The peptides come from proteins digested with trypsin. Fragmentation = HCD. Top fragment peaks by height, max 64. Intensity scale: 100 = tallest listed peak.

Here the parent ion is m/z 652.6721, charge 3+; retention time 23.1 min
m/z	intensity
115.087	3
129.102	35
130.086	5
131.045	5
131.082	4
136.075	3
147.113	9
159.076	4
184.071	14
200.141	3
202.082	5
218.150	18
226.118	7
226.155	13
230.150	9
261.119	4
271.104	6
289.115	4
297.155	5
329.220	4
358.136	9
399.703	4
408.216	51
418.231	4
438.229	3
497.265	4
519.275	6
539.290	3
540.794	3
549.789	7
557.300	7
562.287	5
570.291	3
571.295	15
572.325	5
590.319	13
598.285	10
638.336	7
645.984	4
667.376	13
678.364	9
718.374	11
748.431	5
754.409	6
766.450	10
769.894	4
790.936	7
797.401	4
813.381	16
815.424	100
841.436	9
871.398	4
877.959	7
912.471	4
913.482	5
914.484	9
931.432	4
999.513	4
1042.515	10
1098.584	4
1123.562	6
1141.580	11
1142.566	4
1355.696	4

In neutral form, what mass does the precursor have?
1954.994 Da, calculated as (m/z − 1.00728) × 3.

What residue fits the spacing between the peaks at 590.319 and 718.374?
Spacing 128.055 -> glutamine (Q), residue mass 128.059.

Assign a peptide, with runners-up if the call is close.
(+43.01)-SASSPKPDTKVPQATAEAK [0.90]

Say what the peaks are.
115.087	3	unassigned
129.102	35	y1-18
130.086	5	y1-17
131.045	5	b1
131.082	4	internal AS-28
136.075	3	unassigned
147.113	9	y1
159.076	4	internal AS
184.071	14	b2-18
200.141	3	y2-18
202.082	5	b2
218.150	18	y2
226.118	7	internal PQ
226.155	13	internal PK
230.150	9	internal TK
261.119	4	a3
271.104	6	b3-18
289.115	4	b3
297.155	5	internal PQA
329.220	4	internal TKV
358.136	9	b4-18
399.703	4	y8-17^2
408.216	51	y8^2
418.231	4	y4
438.229	3	unassigned
497.265	4	unassigned
519.275	6	y5
539.290	3	unassigned
540.794	3	unassigned
549.789	7	unassigned
557.300	7	unassigned
562.287	5	b11-18^2
570.291	3	unassigned
571.295	15	b11^2
572.325	5	y11^2
590.319	13	y6
598.285	10	internal PQATAE
638.336	7	unassigned
645.984	4	unassigned
667.376	13	internal PKPDTK
678.364	9	y13^2
718.374	11	y7
748.431	5	unassigned
754.409	6	unassigned
766.450	10	unassigned
769.894	4	b15^2
790.936	7	y15^2
797.401	4	y8-18
813.381	16	b8
815.424	100	y8
841.436	9	unassigned
871.398	4	unassigned
877.959	7	y17^2
912.471	4	unassigned
913.482	5	y18^2
914.484	9	y9
931.432	4	unassigned
999.513	4	unassigned
1042.515	10	b10
1098.584	4	unassigned
1123.562	6	b11-18
1141.580	11	b11
1142.566	4	unassigned
1355.696	4	y13

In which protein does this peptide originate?
Cell cycle exit and neuronal differentiation protein 1 (Cend1, Q9JKC6, Mus musculus), residues 7 to 25.

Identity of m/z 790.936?
Peak at m/z 790.936, assigned y15^2: the last 15 residues (PKPDTKVPQATAEAK), charge 2+.

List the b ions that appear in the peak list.
b1, b2, b3, b8, b10, b11 and b15.